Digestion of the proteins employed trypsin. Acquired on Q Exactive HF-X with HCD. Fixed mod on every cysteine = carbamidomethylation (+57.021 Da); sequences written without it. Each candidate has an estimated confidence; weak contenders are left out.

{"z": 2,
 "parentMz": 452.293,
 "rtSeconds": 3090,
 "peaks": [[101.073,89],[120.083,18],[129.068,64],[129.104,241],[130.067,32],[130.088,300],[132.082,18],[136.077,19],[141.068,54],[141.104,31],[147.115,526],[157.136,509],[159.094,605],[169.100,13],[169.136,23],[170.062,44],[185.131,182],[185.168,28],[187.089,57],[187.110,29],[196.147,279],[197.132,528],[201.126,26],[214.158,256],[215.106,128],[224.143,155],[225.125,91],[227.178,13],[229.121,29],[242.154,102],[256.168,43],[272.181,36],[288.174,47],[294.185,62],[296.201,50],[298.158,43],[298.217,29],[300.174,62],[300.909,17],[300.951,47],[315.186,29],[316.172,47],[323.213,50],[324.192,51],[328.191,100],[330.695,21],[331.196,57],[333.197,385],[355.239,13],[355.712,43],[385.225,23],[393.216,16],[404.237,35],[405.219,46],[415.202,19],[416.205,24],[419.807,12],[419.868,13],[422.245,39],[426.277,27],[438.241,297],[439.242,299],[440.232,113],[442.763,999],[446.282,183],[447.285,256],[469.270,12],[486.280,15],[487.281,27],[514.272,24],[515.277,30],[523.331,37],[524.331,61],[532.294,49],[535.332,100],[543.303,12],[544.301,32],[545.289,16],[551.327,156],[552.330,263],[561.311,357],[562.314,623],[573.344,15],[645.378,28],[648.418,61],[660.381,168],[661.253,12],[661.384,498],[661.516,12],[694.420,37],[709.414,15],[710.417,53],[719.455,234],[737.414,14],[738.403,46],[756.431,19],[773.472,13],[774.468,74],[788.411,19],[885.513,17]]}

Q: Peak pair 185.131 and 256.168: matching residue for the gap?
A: The observed gap, 71.037, agrees with the residue mass of alanine (A), 71.037.

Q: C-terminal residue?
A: Lysine, i.e. K.

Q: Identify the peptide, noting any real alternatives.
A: AIAIIQFK
Conf.: 0.99

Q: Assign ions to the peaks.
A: 101.07 (imm(Q)) | 120.08 (imm(F)) | 129.10 (y1-18) | 130.09 (y1-17) | 147.12 (y1) | 157.14 (a2) | 185.13 (b2) | 256.17 (b3) | 294.19 (y2) | 404.24 (y3-18) | 405.22 (y3-17) | 422.25 (y3) | 535.33 (y4) | 648.42 (y5) | 719.46 (y6)
Apparently also in the isolation window: QLVDLWK, 2+, precursor 451.27. Ions: 242.15 (b2) | 333.20 (y2) | 446.28 (y3) | 561.31 (y4) | 660.38 (y5) | 773.47 (y6)